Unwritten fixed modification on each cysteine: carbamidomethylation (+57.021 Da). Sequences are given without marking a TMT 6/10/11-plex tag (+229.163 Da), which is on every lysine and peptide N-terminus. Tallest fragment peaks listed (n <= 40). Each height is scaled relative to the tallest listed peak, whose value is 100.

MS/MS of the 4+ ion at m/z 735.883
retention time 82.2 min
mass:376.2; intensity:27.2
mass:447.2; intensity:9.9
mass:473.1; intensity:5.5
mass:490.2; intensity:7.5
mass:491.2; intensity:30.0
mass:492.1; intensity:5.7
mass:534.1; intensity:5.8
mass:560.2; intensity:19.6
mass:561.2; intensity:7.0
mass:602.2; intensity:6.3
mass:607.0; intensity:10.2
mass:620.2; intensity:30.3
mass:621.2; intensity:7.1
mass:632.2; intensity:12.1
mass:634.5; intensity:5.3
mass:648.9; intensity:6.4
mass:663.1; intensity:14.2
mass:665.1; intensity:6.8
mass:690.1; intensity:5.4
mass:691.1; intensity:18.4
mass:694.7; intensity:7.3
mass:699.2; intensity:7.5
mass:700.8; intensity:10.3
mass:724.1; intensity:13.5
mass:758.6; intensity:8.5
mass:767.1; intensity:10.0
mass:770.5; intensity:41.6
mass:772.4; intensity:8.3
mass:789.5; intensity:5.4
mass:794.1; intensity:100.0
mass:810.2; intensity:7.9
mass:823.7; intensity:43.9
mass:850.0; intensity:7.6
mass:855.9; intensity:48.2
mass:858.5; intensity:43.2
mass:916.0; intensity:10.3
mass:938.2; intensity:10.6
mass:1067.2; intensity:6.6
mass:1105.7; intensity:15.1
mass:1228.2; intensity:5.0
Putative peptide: TSRPEN[+0.9840]AIIYSNNEDFQVGQAK
Est. probability: 25%
Runners-up: TSRPENAIIYSN[+0.9840]NEDFQVGQAK (5%)
Precursor neutral mass: 2939.503 Da
Peak annotations, taking the likeliest candidate: 376.2 is y1, 447.2 is y2, 607.0 is b9++, 632.2 is y4, 772.4 is a5, 1105.7 is b17++

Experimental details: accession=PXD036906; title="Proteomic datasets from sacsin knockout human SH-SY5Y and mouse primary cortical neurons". Taxon: Mus musculus. The protease here was trypsin. Ions fragmented via CID. The fragment scans are low resolution (about ±0.5 m/z).